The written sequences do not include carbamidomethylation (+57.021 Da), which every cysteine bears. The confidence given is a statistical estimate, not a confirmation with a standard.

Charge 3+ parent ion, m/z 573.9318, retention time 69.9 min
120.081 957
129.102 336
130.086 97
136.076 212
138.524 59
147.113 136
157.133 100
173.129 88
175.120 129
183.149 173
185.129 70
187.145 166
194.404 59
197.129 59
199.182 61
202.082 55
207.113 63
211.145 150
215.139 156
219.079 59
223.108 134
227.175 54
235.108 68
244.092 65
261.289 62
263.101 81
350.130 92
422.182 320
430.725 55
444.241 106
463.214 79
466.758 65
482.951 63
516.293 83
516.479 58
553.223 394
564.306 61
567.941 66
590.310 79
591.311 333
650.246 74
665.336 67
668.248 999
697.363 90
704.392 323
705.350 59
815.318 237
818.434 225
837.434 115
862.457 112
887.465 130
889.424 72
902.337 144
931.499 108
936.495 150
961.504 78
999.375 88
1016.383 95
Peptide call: KISDFLNSFDMSCR (prob. 99%)
Molecular formula: C73H114N20O24S2 | Precursor mass error: -1.2 ppm | Matched intensity: 58% | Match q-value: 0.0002 | Neutral mass: 1718.774 Da
Identified fragments: [(175.120, "y1"), (422.182, "y3"), (553.223, "y4"), (668.248, "y5"), (815.318, "y6"), (902.337, "y7"), (1016.383, "y8"), (444.241, "b4"), (591.311, "b5"), (704.392, "b6"), (818.434, "b7"), (650.246, "y5-H2O"), (999.375, "y8-NH3"), (887.465, "b8-H2O"), (202.082, "internal NS"), (207.113, "internal SF-CO"), (219.079, "internal MS"), (235.108, "internal SF"), (263.101, "internal DF"), (350.130, "internal SDF"), (463.214, "internal ISDF"), (120.081, "immonium F")]

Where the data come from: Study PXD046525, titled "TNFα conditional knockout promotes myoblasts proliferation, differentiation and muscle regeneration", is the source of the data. The biological source of the sample is Mus musculus. The sample: material: primary myoblasts; genotype: floxed control (Tnf flox); time: 2 days differentiation; extract: cytoplasmic protein fraction. Protein cleavage by trypsin. Precursors were fragmented using HCD; instrument: Orbitrap Exploris 480.